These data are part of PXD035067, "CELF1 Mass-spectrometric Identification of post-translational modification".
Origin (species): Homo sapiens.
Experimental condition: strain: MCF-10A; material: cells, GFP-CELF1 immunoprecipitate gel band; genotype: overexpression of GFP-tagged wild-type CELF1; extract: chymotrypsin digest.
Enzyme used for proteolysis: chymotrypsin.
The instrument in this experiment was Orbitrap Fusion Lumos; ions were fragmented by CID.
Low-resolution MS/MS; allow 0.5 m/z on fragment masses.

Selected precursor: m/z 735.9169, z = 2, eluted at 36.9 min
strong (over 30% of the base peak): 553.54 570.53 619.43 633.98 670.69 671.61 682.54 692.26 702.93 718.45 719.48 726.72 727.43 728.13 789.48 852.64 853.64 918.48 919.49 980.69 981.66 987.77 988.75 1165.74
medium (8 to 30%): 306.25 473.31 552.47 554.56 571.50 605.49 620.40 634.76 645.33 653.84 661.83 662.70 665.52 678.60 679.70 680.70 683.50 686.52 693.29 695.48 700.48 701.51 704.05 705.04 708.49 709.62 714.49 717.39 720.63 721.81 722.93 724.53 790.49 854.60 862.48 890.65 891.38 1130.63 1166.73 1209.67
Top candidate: VLKLVEGLQGQTW
Chance of being right: 99%
Precursor mass error: -3.4 ppm | Cleavages seen: 8 of 12 | Source protein: 2-hydroxyacyl-CoA lyase 2 (ILVBL, A1L0T0) | Protein positions: 402-414 | Taxon: Homo sapiens | Measured neutral mass: 1469.819 Da | Residues the ladder does not order: L2-K3, L4-V5, G7-L8, G10-Q11
Fragment matches: 306.25: y2+, 473.31: y4-H2O+, 553.54: b5+, 554.56: b5+ iso1, 619.43: y5+, 620.40: y5+ iso1, 633.98: b12++, 665.52: b6-NH3+, 682.54: b6+, 683.50: b6+ iso1, 686.52: y12++, 726.72: prec-H2O++, 789.48: y7+, 790.49: y7+ iso1, 852.64: b8+, 853.64: b8+ iso1, 918.48: y8+, 919.49: y8+ iso1, 980.69: b9+, 981.66: b9+ iso1, 1130.63: y10+, 1165.74: b11+, 1166.73: b11+ iso1